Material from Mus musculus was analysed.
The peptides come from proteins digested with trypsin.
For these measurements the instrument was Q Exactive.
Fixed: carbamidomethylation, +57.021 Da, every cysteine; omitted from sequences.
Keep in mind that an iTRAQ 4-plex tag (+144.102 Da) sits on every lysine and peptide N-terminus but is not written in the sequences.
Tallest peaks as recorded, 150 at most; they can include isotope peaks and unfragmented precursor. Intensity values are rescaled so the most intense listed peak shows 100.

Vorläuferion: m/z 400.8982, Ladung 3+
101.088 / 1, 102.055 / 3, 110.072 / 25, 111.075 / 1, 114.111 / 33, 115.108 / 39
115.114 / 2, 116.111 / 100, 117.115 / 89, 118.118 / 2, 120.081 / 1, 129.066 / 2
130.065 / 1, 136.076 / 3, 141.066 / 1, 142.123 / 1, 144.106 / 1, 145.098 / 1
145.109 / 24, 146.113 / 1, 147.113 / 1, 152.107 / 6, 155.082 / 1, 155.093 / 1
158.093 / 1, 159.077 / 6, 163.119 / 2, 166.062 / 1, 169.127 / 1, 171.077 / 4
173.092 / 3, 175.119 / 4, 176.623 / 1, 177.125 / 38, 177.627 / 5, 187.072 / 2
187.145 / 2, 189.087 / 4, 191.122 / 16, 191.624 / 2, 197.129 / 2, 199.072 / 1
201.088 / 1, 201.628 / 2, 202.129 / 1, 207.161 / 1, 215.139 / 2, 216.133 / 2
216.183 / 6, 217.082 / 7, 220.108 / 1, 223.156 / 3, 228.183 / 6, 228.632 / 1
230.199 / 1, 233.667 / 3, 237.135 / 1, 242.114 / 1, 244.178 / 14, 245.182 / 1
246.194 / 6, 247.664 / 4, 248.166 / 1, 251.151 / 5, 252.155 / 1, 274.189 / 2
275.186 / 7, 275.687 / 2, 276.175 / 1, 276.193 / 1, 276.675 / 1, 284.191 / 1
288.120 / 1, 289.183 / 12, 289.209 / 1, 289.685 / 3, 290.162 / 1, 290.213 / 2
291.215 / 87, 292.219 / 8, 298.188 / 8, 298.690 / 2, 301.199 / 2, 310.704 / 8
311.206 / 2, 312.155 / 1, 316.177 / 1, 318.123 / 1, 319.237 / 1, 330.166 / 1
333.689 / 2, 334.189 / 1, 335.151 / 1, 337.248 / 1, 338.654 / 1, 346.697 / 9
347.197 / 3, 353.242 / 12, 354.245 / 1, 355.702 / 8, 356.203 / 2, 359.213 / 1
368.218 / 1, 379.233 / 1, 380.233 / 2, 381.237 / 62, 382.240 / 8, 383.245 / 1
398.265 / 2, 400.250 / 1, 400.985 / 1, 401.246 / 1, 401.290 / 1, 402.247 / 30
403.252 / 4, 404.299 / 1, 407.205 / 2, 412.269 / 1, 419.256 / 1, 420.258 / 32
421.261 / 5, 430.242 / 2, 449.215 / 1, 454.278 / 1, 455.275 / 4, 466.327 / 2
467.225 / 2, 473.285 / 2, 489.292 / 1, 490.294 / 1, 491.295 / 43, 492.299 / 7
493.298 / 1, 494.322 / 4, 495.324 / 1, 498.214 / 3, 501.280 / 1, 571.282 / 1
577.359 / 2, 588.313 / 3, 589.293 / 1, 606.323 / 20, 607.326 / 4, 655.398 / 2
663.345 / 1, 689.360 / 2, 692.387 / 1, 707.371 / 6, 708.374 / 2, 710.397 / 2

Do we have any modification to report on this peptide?
No, there is none to report.

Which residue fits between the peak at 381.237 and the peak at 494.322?
Observed 113.085, residue mass 113.084, matched to leucine or isoleucine (L/I).

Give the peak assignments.
| m/z | ion |
|---|---|
| 102.055 | imm E |
| 110.072 | imm H |
| 111.075 | imm H M+1 |
| 114.111 | reporter ion |
| 115.108 | reporter ion |
| 115.114 | reporter ion |
| 116.111 | reporter ion |
| 117.115 | reporter ion |
| 118.118 | reporter ion M+1 |
| 145.109 | tag ion |
| 146.113 | tag ion M+1 |
| 159.077 | internal-DA-CO |
| 173.092 | internal-AE-CO |
| 187.072 | internal-DA |
| 187.145 | internal-LT-CO |
| 189.087 | internal-TD-CO |
| 191.122 | b2^2 |
| 191.624 | b2^2 M+1 |
| 197.129 | internal-LT-H2O |
| 199.072 | internal-TD-H2O |
| 201.088 | internal-AE |
| 201.628 | y2-H2O^2 |
| 202.129 | y2-H2O^2 M+1 |
| 215.139 | internal-LT |
| 216.183 | a1 |
| 217.082 | internal-TD |
| 223.156 | internal-HL-CO |
| 244.178 | b1 |
| 245.182 | b1 M+1 |
| 247.664 | b3^2 |
| 248.166 | b3^2 M+1 |
| 251.151 | internal-HL |
| 252.155 | internal-HL M+1 |
| 274.189 | y1-NH3 |
| 288.120 | internal-TDA |
| 289.183 | b4-H2O^2 |
| 289.685 | b4-H2O^2 M+1 |
| 291.215 | y1 |
| 292.219 | y1 M+1 |
| 298.188 | b4^2 |
| 298.690 | b4^2 M+1 |
| 312.155 | internal-LTD-H2O |
| 330.166 | internal-LTD |
| 346.697 | b5-H2O^2 |
| 347.197 | b5-H2O^2 M+1 |
| 353.242 | a2 |
| 354.245 | a2 M+1 |
| 355.702 | b5^2 |
| 356.203 | b5^2 M+1 |
| 381.237 | b2 |
| 382.240 | b2 M+1 |
| 383.245 | b2 M+2 |
| 402.247 | y2-H2O |
| 403.252 | y2-H2O M+1 |
| 420.258 | y2 |
| 421.261 | y2 M+1 |
| 466.327 | a3 |
| 467.225 | internal-HLTD |
| 473.285 | y3-H2O |
| 491.295 | y3 |
| 492.299 | y3 M+1 |
| 493.298 | y3 M+2 |
| 494.322 | b3 |
| 495.324 | b3 M+1 |
| 577.359 | b4-H2O |
| 588.313 | y4-H2O |
| 589.293 | y4-NH3 |
| 606.323 | y4 |
| 607.326 | y4 M+1 |
| 689.360 | y5-H2O |
| 692.387 | b5-H2O |
| 707.371 | y5 |
| 708.374 | y5 M+1 |
| 710.397 | b5 |

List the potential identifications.
  VHLTDAEK - 0.99

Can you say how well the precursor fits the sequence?
Theoretical m/z = 400.8991, thus error = -2.2 ppm.

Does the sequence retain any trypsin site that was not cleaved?
No missed cleavages.

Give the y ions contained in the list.
y1, y2, y3, y4 and y5.